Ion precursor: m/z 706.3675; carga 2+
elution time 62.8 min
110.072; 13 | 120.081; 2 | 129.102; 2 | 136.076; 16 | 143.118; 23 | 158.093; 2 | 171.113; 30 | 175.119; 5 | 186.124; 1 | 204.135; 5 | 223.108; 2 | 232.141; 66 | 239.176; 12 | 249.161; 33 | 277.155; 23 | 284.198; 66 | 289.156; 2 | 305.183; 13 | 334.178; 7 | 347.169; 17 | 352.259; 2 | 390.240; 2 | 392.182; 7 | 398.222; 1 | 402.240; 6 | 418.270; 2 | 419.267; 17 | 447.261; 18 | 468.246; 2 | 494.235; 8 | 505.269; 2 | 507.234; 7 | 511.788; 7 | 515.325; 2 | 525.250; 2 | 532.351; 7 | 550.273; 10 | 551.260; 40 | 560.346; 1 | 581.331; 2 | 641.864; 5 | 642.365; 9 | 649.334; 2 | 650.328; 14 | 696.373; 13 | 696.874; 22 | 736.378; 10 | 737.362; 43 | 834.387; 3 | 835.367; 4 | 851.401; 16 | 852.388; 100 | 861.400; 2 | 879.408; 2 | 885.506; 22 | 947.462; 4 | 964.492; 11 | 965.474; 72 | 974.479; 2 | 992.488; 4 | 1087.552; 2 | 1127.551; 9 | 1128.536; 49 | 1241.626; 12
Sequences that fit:
* GILYIDSVGFN[+0.9840]GR, probability 99%
Mods: deamidation on N11
Calculated monoisotopic mass: 1410.7143 Da
Error: +4.3 ppm
Share of listed intensity explained: 74%
Protein: Pantothenate kinase 2, mitochondrial (PANK2, Q9BZ23)
Protein positions: 345-357
Protein's organism: Homo sapiens
Order taken from the database: G1-I2
Assignments: y8 = 852.388, y9 = 965.474, y2 = 232.141, b3 = 284.198, y10 = 1128.536, y7 = 737.362, y5 = 551.260, int LY-CO = 249.161, b2 = 171.113, int LY = 277.155, a2 = 143.118, b4 = 447.261, a4 = 419.267, y3 = 347.169, imm. Y = 136.076, y6 = 650.328, y11 = 1241.626, y4 = 494.235, a5 = 532.351, int YID = 392.182, y1 = 175.119, y9-H2O = 947.462, y8-NH3 = 835.367, imm. F = 120.081, int ILY = 390.240, y1-NH3 = 158.093, int LYID = 505.269, b5 = 560.346

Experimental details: The material is from Homo sapiens. Digestion was done with trypsin. How were the ions fragmented? By HCD.